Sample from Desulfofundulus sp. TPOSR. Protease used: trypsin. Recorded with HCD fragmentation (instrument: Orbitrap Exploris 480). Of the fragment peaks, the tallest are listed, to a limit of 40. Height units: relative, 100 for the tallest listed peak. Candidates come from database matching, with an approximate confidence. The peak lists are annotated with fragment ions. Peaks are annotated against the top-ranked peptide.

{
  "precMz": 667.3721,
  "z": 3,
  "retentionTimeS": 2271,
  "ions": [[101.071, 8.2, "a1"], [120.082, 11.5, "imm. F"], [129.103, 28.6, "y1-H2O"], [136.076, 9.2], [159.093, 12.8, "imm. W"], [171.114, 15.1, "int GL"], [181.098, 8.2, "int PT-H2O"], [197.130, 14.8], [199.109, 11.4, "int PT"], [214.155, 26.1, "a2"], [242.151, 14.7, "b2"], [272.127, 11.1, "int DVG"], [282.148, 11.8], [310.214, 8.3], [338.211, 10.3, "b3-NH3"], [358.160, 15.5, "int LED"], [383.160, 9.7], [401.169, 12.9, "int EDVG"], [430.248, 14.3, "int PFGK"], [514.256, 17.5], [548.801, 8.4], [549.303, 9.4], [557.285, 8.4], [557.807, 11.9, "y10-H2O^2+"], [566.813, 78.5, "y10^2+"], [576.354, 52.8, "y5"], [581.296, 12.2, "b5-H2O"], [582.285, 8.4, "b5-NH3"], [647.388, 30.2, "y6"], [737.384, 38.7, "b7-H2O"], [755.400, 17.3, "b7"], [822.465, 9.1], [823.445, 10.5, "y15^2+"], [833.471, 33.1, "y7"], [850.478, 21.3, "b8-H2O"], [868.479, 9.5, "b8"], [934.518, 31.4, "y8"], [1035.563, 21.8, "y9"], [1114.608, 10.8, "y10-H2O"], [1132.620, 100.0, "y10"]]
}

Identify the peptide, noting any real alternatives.
- QLLEDVGLPTTWAPFGKK: 0.99

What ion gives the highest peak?
The peak at m/z 1132.620 is assigned to y10, which represents the last 10 residues (PTTWAPFGKK), charge 1+.

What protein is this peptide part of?
Iron-containing alcohol dehydrogenase (SAMN02745219_01406, A0A1M6F8Q6, Desulfofundulus thermosubterraneus), residues 334 to 351.

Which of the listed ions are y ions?
y5, y6, y7, y8, y9, y10 and y15.